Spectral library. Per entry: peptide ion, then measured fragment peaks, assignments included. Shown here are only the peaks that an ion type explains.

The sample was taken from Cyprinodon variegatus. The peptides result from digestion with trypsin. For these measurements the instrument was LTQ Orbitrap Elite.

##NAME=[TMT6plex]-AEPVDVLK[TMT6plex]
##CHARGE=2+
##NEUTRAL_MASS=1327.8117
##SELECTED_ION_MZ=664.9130
mz Intensity Annotation
230.170 999 cleaved tag
273.212 220 a(1)
301.208 364 b(1)
312.155 262 internal PVD
376.275 416 y(1)
402.254 329 a(2)
411.224 71 internal PVDV
430.250 601 b(2)
489.359 219 y(2)
527.302 80 b(3)
588.428 233 y(3)
598.377 86 a(4)
626.370 54 b(4)
703.455 183 y(4)
741.400 629 b(5)
840.467 91 b(6)
899.574 285 y(6)
1328.812 533 parent
$$$$
Reliability: 99%

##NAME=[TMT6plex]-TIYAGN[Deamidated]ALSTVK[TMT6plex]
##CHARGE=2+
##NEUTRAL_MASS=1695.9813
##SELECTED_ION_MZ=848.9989
mz Intensity Annotation
136.076 50 Y immonium
230.170 999 cleaved tag
244.092 43 internal AGN[Deamidated]
303.223 212 a(1)
331.218 790 b(1)
373.207 36 internal ALST
376.276 374 y(1)
416.308 139 a(2)
426.290 45 b(2)-H2O
444.302 410 b(2)
475.343 169 y(2)
576.391 134 y(3)
579.371 118 a(3)
607.365 426 b(3)
663.426 209 y(4)
678.399 185 b(4)
735.422 79 b(5)
776.506 113 y(5)
893.493 48 a(7)
921.488 154 b(7)
962.564 65 y(7)
1019.591 159 y(8)
1090.617 100 y(9)
$$$$
Reliability: 90%

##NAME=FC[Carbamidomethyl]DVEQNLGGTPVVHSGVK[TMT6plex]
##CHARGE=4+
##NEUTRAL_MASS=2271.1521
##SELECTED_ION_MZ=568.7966
mz Intensity Annotation
101.071 150 Q immonium
102.055 130 E immonium
110.071 347 H immonium
120.081 437 F immonium
169.133 238 internal PV-CO
197.129 194 internal PV
230.170 316 cleaved tag
276.065 233 internal C[Carbamidomethyl]D
280.112 114 a(2)
308.107 205 b(2)
375.135 124 internal C[Carbamidomethyl]DV
376.276 462 y(1)
423.133 613 b(3)
475.344 107 y(2)
522.204 135 b(4)
526.328 212 y(8)^2+
532.367 498 y(3)
619.398 999 y(4)
633.874 99 y(11)^2+
756.457 788 y(5)
855.524 265 y(6)
$$$$
Reliability: 99%

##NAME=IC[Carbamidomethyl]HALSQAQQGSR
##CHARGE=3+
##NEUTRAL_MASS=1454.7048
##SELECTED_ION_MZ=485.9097
mz Intensity Annotation
101.071 446 Q immonium
110.072 599 H immonium
112.087 163 R-NH3 immonium
133.043 142 C(cam) immonium
158.093 380 y(1)-NH3
175.119 564 y(1)
181.109 112 internal HA-CO
200.104 126 internal QA
209.104 363 internal HA
216.099 138 internal SQ
245.125 180 y(2)-NH3
262.152 134 y(2)
298.098 388 internal C[Carbamidomethyl]H
302.146 122 y(3)-NH3
319.173 649 y(3)
322.189 104 internal HAL
369.134 316 internal C[Carbamidomethyl]HA
411.181 784 b(3)
429.222 117 y(4)-H2O
430.206 345 y(4)-NH3
447.231 706 y(4)
454.223 193 a(4)
482.219 999 b(4)
557.281 98 y(5)-H2O
558.264 678 y(5)-NH3
567.307 141 a(5)
575.292 504 y(5)
595.303 294 b(5)
629.301 146 y(6)-NH3
646.326 405 y(6)
664.322 220 b(6)-H2O
$$$$
Reliability: 99%